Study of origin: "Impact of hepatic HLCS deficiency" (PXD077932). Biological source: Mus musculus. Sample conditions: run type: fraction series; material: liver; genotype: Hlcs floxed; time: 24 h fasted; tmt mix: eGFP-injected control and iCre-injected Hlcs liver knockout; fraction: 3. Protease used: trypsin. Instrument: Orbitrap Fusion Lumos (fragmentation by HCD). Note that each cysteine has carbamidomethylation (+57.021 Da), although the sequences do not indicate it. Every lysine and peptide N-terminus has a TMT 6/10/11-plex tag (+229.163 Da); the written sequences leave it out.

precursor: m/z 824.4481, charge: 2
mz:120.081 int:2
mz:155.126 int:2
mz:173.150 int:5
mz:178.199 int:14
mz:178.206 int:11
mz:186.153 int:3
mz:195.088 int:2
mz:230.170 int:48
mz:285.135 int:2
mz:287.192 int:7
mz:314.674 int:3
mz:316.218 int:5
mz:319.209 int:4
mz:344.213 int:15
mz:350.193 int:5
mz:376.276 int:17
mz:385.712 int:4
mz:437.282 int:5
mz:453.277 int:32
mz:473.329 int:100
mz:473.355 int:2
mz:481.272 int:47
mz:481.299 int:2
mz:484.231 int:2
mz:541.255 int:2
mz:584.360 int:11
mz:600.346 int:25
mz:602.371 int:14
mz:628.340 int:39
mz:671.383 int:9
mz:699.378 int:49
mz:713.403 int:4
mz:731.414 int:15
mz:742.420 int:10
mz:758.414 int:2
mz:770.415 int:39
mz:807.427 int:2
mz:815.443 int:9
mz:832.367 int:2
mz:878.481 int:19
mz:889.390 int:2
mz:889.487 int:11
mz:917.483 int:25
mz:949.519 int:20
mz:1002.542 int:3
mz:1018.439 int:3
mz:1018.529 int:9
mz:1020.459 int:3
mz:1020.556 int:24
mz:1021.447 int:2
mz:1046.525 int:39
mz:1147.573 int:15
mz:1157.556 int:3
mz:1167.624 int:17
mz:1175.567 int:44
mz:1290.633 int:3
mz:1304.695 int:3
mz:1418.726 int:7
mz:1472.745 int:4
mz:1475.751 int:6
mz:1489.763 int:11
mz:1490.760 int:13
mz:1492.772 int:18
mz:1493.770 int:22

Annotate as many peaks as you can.
immonium F (120.081), int GH (195.088), intact tag (230.170), int HF (285.135), b1 (287.192), a2 (316.218), b2 (344.213), b5^2 (350.193), y1 (376.276), b6^2 (385.712), a3 (453.277), y2 (473.329), b3 (481.272), y3-H2O (584.360), a4 (600.346), y3 (602.371), b4 (628.340), a5 (671.383), b5 (699.378), y4-H2O (713.403), y4 (731.414), a6 (742.420), b6 (770.415), precursor-H2O^2 (815.443), y5 (878.481), a7 (889.487), b7 (917.483), y6 (949.519), y7-H2O (1002.542), a8 (1018.529), y7 (1020.556), b8 (1046.525), a9 (1147.573), b9-H2O (1157.556), y8 (1167.624), b9 (1175.567), y9 (1304.695)

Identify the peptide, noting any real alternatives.
#1 GGHFAAFEEPK (0.99)

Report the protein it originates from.
Epoxide hydrolase 1 (Ephx1, Q9D379), residues 429 to 439.

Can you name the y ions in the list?
y1, y2, y3, y4, y5, y6, y7, y8 and y9.

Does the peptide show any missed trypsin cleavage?
No missed cleavages.

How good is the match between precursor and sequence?
Referenced to the computed m/z of 824.4484, the error is -0.4 ppm.